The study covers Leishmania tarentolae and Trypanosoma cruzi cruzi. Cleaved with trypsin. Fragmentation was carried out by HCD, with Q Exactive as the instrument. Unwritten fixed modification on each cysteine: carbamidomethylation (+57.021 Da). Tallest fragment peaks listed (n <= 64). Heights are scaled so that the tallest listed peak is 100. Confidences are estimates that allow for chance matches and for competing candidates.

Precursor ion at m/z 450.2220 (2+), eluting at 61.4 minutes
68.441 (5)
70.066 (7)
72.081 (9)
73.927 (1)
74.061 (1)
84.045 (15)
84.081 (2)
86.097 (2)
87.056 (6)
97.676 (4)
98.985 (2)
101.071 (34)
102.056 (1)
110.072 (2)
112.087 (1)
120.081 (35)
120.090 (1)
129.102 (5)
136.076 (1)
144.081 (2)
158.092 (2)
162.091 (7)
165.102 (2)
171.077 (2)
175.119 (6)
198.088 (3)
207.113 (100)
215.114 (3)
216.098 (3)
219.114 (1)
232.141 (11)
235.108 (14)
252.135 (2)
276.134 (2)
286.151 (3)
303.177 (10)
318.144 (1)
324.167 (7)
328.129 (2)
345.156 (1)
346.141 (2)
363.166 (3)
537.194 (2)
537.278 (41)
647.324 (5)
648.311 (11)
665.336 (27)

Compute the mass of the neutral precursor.
Subtract 1.00728 from the m/z and multiply the result by 2: 898.429 Da.

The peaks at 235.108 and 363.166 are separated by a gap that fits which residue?
Peak-to-peak difference 128.058; matches glutamine (Q), residue mass 128.059.

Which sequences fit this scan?
SFQSFAGR
P(correct): 99%

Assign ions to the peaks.
y1+ at 175.119, y2+ at 232.141, y3+ at 303.177, y5+ at 537.278, y6+ at 665.336, b2+ at 235.108, b3+ at 363.166, y1-NH3+ at 158.092, y2-NH3+ at 215.114, y3-NH3+ at 286.151, y6-H2O+ at 647.324, y6-NH3+ at 648.311, y6-H2O++ at 324.167, b3-H2O+ at 345.156, b3-NH3+ at 346.141, a2+ at 207.113, int QS-H2O at 198.088, int QS at 216.098, int FA at 219.114, int FQ at 276.134, immonium Q-NH3 at 84.045, immonium Q at 101.071, immonium R-NH3 at 112.087, immonium F at 120.081

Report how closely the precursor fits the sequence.
Theoretical m/z = 450.2221, thus error = -0.3 ppm.